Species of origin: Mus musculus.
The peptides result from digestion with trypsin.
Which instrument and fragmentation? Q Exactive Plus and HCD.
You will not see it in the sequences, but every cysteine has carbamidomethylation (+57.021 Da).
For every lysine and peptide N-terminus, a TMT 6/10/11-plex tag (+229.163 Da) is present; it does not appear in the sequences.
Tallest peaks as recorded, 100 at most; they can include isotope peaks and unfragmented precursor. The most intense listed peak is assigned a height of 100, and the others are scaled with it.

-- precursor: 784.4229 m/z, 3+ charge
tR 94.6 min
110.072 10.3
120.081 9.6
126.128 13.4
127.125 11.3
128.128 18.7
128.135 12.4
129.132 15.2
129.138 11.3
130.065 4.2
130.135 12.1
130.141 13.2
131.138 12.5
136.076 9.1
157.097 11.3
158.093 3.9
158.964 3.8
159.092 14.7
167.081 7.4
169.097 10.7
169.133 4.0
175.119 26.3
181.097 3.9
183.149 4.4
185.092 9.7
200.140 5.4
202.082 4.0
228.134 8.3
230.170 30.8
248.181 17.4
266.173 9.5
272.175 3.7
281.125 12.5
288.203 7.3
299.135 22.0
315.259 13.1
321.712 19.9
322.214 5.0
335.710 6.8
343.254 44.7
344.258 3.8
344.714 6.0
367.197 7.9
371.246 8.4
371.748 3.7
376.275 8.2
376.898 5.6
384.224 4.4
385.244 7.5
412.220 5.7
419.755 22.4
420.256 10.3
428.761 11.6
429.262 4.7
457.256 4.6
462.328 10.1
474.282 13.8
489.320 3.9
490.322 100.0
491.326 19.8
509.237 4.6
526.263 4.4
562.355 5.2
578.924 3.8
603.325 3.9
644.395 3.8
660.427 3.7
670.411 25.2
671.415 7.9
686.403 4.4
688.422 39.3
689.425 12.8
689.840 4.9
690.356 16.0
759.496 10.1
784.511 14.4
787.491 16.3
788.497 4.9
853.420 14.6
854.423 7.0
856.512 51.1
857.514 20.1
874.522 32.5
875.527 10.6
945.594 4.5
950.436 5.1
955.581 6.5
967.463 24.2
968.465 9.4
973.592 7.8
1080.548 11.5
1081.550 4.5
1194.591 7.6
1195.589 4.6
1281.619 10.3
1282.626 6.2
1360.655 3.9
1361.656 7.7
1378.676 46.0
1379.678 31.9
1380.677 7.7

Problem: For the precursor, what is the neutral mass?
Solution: Neutral mass: 2350.247 Da; formula: (m/z − 1.00728) × 3.

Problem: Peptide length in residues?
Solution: 18 residues in total.

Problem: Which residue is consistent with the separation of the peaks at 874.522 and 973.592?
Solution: The match is valine (V): gap 99.070, residue mass 99.068.

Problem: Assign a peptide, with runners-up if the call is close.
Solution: LFPTVSVPSNLNYSEWLR (99%)

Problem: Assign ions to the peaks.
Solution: 175.119 -> y1, 288.203 -> y2, 474.282 -> y3, 603.325 -> y4, 690.356 -> y5, 853.420 -> y6, 967.463 -> y7, 1080.548 -> y8, 1194.591 -> y9, 1281.619 -> y10, 1378.676 -> y11, 689.840 -> y11++, 343.254 -> b1, 490.322 -> b2, 688.422 -> b4, 787.491 -> b5, 874.522 -> b6, 973.592 -> b7, 158.093 -> y1-NH3, 457.256 -> y3-NH3, 950.436 -> y7-NH3, 1360.655 -> y11-H2O, 1361.656 -> y11-NH3, 670.411 -> b4-H2O, 856.512 -> b6-H2O, 955.581 -> b7-H2O, 315.259 -> a1, 462.328 -> a2, 660.427 -> a4, 759.496 -> a5, 945.594 -> a7, 157.097 -> PS-CO internal, 167.081 -> PS-H2O internal, 185.092 -> PS internal, 200.140 -> NL-CO internal, 202.082 -> SN internal, 228.134 -> NL internal, 281.125 -> PSN-H2O internal, 299.135 -> PSN internal, 412.220 -> PSNL internal, 526.263 -> PSNLN internal, 120.081 -> imm(F), 136.076 -> imm(Y), 159.092 -> imm(W), 230.170 -> whole tag, 126.128 -> tag reporter, 127.125 -> tag reporter, 128.128 -> tag reporter, 128.135 -> tag reporter, 129.132 -> tag reporter, 129.138 -> tag reporter, 130.135 -> tag reporter, 130.141 -> tag reporter, 131.138 -> tag reporter, 344.258 -> b1 13C, 491.326 -> b2 13C, 671.415 -> b4-H2O 13C, 689.425 -> b4 13C, 788.497 -> b5 13C, 854.423 -> y6 13C, 857.514 -> b6-H2O 13C, 875.527 -> b6 13C, 968.465 -> y7 13C, 1081.550 -> y8 13C, 1195.589 -> y9 13C, 1282.626 -> y10 13C, 1379.678 -> y11 13C, 1380.677 -> y11 13C2

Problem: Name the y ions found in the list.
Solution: y1, y2, y3, y4, y5, y6, y7, y8, y9, y10 and y11.

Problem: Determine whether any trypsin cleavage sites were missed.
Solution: There are none.